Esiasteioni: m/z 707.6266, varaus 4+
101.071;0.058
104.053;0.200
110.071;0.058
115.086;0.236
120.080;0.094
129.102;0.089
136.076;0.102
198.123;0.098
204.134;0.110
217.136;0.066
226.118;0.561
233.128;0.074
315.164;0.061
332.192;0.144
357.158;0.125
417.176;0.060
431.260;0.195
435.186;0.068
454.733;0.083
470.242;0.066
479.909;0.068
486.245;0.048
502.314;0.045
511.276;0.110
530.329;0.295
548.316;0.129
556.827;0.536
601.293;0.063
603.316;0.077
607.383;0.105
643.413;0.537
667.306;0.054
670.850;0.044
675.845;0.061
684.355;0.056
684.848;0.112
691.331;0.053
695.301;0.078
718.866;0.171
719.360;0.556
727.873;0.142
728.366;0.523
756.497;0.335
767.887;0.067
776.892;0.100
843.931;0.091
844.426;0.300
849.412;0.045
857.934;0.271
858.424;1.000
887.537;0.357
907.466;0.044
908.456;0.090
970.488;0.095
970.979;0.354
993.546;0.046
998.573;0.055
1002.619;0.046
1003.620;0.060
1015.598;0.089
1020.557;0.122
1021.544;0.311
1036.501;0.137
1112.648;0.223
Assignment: TLN[Deamidated]RN[Deamidated]GLHLPSYSPYPQMIIVVQGK
Confidence: fairly high
Lower-ranked matches: nothing close
Modifications: deamidation on N3 and deamidation on N5
Chemical formula: C128H203N33O37S
Monoisotopic mass: 2826.4738 Da
Share of listed intensity explained: 78%
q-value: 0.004
Peak labels:
101.071 → imm(Q)
104.053 → imm(M)
110.071 → imm(H)
129.102 → y1-H2O+
136.076 → imm(Y)
198.123 → internal PQ-CO
204.134 → y2+
226.118 → internal PQ
315.164 → y3-NH3+
332.192 → y3+
357.158 → internal PQM
431.260 → y4+
435.186 → internal PSYS
454.733 → b8++
470.242 → internal PQMI
511.276 → b9++
530.329 → y5+
548.316 → y10-NH3++
556.827 → y10++
601.293 → b5+
603.316 → b11++
643.413 → y6+
675.845 → b12-H2O++
684.848 → b12++
691.331 → b18+++
695.301 → internal PSYSPY
719.360 → b13-H2O++
728.366 → b13++
756.497 → y7+
767.887 → b14-H2O++
776.892 → b14++
849.412 → b15-H2O++
858.424 → b15++
887.537 → y8+
908.456 → b8+
970.979 → b17++
993.546 → a9+
998.573 → y9-NH3+
1015.598 → y9+
1021.544 → b9+
1036.501 → b18++
1112.648 → y10+

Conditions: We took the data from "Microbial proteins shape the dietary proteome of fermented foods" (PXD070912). Sample details: material: tempeh; extract: SDS lysate, S-Trap tryptic peptides. Protease: trypsin. For these measurements the instrument was Orbitrap Exploris 480 and fragmentation was done by HCD.